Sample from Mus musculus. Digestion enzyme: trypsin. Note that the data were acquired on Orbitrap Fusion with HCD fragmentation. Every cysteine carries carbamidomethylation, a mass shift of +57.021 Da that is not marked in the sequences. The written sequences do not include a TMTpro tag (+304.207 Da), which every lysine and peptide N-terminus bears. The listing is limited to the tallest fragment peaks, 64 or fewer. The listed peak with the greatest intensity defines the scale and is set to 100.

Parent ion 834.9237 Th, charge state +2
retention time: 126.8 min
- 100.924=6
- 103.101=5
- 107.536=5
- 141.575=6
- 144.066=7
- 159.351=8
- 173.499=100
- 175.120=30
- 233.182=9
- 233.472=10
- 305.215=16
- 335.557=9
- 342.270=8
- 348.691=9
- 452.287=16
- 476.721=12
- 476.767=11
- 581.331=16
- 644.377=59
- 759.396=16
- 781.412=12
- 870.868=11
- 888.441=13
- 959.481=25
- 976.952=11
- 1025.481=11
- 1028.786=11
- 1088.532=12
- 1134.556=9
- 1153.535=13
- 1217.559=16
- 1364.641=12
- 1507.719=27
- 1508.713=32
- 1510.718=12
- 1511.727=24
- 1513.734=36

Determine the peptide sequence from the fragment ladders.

Precursor at m/z 834.9237 and 2+, hence neutral mass 1667.833 Da.

Reading the y ions from the C-terminus, with water plus a proton (19.018) as the start:
y1 175.120: +156.102 = R
y 644.377: +469.257 = residues left unassigned
y 759.396: +115.019 = D
y 888.441: +129.045 = E
y 959.481: +71.040 = A
y 1088.532: +129.051 = E
y 1217.559: +129.027 = E
Step from the last y ion to MH+: 451.28 = F with the terminal +304.21

In the b series, reading runs from the N-terminus and begins at a proton (1.007):
b1 452.287: +451.280 = F with the terminal +304.21
b2 581.331: +129.044 = E
b4 781.412: +200.081 = a gap that fits A + E (order open)
b6 1025.481: +244.069 = a gap that fits D + E, or M(+15.99) + P (order open)
b7 1153.535: +128.054 = Q

Across the two ladders, b 1153.535 to the complement of y 175.120: 341.19 = residues left unassigned

From these steps alone: FEEAEDQ<341.19>R.

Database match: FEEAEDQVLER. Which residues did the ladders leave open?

VLE accounts for the 341.19 gap (calc. 341.195).
Peptide mass: 1667.833 Da (calculated).

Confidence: almost certain
Ions assigned:
175.120 → y1
305.215 → tag ion
452.287 → b1
581.331 → b2
644.377 → y5
759.396 → y6
781.412 → b4
888.441 → y7
959.481 → y8
1025.481 → b6
1088.532 → y9
1153.535 → b7
1217.559 → y10